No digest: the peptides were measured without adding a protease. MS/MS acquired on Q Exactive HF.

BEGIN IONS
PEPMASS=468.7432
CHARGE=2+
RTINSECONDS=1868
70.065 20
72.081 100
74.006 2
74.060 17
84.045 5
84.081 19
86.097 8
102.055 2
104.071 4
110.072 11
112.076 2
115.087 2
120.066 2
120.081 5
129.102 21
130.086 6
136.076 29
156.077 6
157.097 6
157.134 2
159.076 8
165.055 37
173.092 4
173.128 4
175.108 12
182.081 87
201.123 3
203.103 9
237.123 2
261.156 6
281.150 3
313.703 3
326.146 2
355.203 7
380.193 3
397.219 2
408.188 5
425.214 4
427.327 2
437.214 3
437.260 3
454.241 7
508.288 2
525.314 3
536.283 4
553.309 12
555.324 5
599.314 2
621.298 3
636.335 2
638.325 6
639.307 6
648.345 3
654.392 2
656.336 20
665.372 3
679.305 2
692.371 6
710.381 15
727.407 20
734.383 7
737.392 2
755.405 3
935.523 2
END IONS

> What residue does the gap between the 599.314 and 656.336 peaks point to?
The peaks are 57.022 apart, matching glycine (G) with residue mass 57.021.

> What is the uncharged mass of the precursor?
From (m/z − 1.00728) × 2 we get 935.472 Da.

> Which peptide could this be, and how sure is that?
{"TTKGPNGVY": "secure"}

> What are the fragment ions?
72.081 -> imm. V, 182.081 -> y1, 136.076 -> imm. Y, 129.102 -> internal-GV-CO, 70.065 -> imm. P, 656.336 -> b7, 727.407 -> a8, 84.081 -> imm. K-NH3, 74.060 -> a1, 175.108 -> a2, 203.103 -> b2, 734.383 -> y7, 157.097 -> internal-GV, 638.325 -> b7-H2O, 639.307 -> b7-NH3, 281.150 -> y2, 755.405 -> b8, 599.314 -> b6, 397.219 -> internal-KGPN, 326.146 -> internal-GPNG, 737.392 -> b8-H2O

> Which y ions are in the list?
y1, y2 and y7.